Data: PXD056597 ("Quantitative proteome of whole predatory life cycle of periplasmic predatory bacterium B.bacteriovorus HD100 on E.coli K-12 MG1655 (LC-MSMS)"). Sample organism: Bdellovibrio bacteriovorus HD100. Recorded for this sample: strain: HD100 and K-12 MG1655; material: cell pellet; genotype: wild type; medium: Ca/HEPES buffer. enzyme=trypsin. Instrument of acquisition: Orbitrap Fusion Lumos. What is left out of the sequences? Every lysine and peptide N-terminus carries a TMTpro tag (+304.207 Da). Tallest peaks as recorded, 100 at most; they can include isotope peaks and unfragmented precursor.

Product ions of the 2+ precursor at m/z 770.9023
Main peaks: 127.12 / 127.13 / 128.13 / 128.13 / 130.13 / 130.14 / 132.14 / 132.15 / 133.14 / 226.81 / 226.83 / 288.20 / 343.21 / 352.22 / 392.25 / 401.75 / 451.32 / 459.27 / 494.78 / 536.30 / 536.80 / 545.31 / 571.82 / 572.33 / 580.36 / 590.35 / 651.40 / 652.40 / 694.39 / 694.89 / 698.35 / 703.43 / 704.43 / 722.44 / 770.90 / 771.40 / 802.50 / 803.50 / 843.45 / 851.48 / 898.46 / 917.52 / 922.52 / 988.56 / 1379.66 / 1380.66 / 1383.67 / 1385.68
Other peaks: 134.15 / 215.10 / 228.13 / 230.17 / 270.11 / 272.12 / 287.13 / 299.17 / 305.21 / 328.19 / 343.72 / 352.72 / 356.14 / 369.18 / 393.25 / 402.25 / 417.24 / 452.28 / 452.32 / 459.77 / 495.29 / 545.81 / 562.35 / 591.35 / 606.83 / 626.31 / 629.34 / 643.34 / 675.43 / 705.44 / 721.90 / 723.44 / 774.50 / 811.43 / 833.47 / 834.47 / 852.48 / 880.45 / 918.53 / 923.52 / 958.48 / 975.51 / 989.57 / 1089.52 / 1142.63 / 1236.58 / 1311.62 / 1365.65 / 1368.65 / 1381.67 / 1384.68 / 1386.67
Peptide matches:
1) FMDLSPEELR (90%)
Formula: C62[13C]7H110N14[15N]2O21S; Monoisotopic mass: 1539.7928 Da; Precursor mass error: -1.8 ppm; Matched intensity: 30%; Backbone bonds with an ion: 7 of 9; Protein: Putative transcriptional regulator (Bd1722, Q6MMB4); Location: 131-140; Observed mass: 1539.790 Da; Order not fixed by the main ion series: P6-E7, L9-R10
Fragment ions:
- 127.12: reporter
- 127.13: reporter
- 128.13: reporter
- 128.13: reporter
- 130.13: reporter
- 130.14: reporter
- 132.14: reporter
- 132.15: reporter
- 133.14: reporter
- 134.15: reporter
- 288.20: y2
- 305.21: whole tag
- 417.24: y3
- 452.28: b1
- 626.31: y5-NH3
- 643.34: y5
- 698.35: b3
- 770.90: precursor 2+
- 771.40: precursor 2+ iso1
- 811.43: b4
- 843.45: y7
- 880.45: b5-H2O
- 898.46: b5
- 958.48: y8
- 1089.52: y9
Probable second peptide in the scan: SPTIVDATANLAEAAEK, 3+, precursor 770.43. Ions: y1 451.32, y2 580.36, b3 590.35, y3 651.40, b4 703.43, y4 722.44, b5 802.50, y5 851.48, b6 917.52, y6 922.52, b7 988.56